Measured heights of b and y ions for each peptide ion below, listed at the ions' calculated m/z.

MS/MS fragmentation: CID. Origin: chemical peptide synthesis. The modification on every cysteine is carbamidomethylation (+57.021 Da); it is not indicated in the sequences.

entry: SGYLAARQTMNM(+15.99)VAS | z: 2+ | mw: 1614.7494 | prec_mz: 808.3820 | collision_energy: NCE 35
M/Z	INTENSITY %	annotation
423.191	1	y4
492.245	3	b5
537.234	5	y5
563.282	3	b6
597.290	3	b11 2+
654.824	2	y12 2+
668.274	5	y6
670.808	54	b12 2+
719.383	6	b7
720.342	40	b13 2+
755.861	100	b14 2+
764.866	2	y14 2+
769.322	4	y7
847.442	7	b8
897.380	2	y8
948.490	11	b9
1053.482	3	y9
1079.530	18	b10
1124.519	4	y10
1193.573	6	b11
1195.556	3	y11
1340.609	3	b12

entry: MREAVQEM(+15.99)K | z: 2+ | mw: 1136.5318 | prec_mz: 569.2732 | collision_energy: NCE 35
M/Z	INTENSITY %	annotation
294.148	50	y2
488.229	20	b4
551.249	70	y4
587.297	50	b5
715.356	30	b6
844.398	100	b7
991.434	30	b8

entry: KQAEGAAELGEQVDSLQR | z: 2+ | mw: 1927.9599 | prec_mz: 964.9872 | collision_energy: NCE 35
M/Z	INTENSITY %	annotation
303.178	2	y2
328.198	3	b3
416.262	3	y3
457.241	7	b4
503.294	80	y4
514.262	2	b5
585.299	9	b6
618.321	23	y5
656.336	12	b7
717.389	15	y6
757.360	2	b15 2+
785.379	21	b8
836.910	1	y16 2+
845.448	32	y7
898.463	36	b9
900.940	8	y17 2+
955.484	18	b10
974.490	11	y8
1031.512	100	y9
1084.527	19	b11
1144.596	69	y10
1212.585	9	b12
1273.638	41	y11
1311.654	13	b13
1344.675	46	y12
1415.713	13	y13
1426.681	61	b14
1472.734	42	y14
1513.713	2	b15
1601.777	15	y15
1626.797	4	b16
1672.814	29	y16
1754.856	6	b17
1800.872	2	y17

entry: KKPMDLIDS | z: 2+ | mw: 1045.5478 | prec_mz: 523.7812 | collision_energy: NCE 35
M/Z	INTENSITY %	annotation
221.077	15	y2
257.197	6	b2
334.161	3	y3
357.204	4	b6 2+
413.746	18	b7 2+
447.245	2	y4
471.260	100	b8 2+
485.290	4	b4
600.317	11	b5
713.401	15	b6
790.365	18	y7
826.486	40	b7
918.460	4	y8
941.512	3	b8

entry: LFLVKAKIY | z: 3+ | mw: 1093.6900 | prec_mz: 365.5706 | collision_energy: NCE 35
M/Z	INTENSITY %	annotation
182.081	3	y1
261.160	9	b2
295.165	1	y2
311.700	3	y5 2+
374.244	1	b3
417.776	51	y7 2+
491.310	100	y8 2+
494.297	4	y4
622.392	3	y5

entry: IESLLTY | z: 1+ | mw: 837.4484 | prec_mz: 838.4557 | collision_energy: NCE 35
M/Z	INTENSITY %	annotation
243.134	1	b2
283.129	6	y2
330.166	16	b3
396.213	7	y3
443.250	43	b4
509.297	4	y4
556.334	93	b5
596.329	15	y5
657.382	100	b6
725.372	6	y6

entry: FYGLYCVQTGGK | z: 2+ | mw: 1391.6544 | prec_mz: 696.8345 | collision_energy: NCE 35
M/Z	INTENSITY %	annotation
261.156	4	y3
311.139	15	b2
362.203	16	y4
368.160	33	b3
456.716	7	y8 2+
481.245	14	b4
490.262	33	y5
513.258	2	y9 2+
541.769	15	y10 2+
589.330	29	y6
644.308	20	b5
749.361	70	y7
804.339	12	b6
903.407	21	b7
912.424	100	y8
1025.508	13	y9
1031.466	12	b8
1082.530	94	y10
1132.513	5	b9
1189.535	2	b10
1245.593	2	y11
1246.556	3	b11

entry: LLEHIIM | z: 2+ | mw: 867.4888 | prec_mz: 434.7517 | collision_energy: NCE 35
M/Z	INTENSITY %	annotation
150.058	35	y1
227.175	10	b2
247.142	2	b4 2+
263.142	34	y2
303.684	2	b5 2+
356.218	1	b3
360.226	18	b6 2+
376.226	25	y3
378.210	5	y6 2+
493.277	5	b4
513.285	2	y4
606.361	20	b5
642.328	29	y5
719.445	100	b6
755.412	8	y6

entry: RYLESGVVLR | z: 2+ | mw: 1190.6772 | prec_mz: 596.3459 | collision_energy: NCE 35
M/Z	INTENSITY %	annotation
175.119	22	y1
288.203	6	y2
320.172	6	b2
387.271	6	y3
403.214	3	b7 2+
433.256	6	b3
486.340	6	y4
543.361	16	y5
562.298	62	b4
630.393	100	y6
649.330	6	b5
706.352	19	b6
759.436	25	y7
805.420	59	b7
872.520	47	y8
904.489	78	b8
1017.573	66	b9
1035.583	72	y9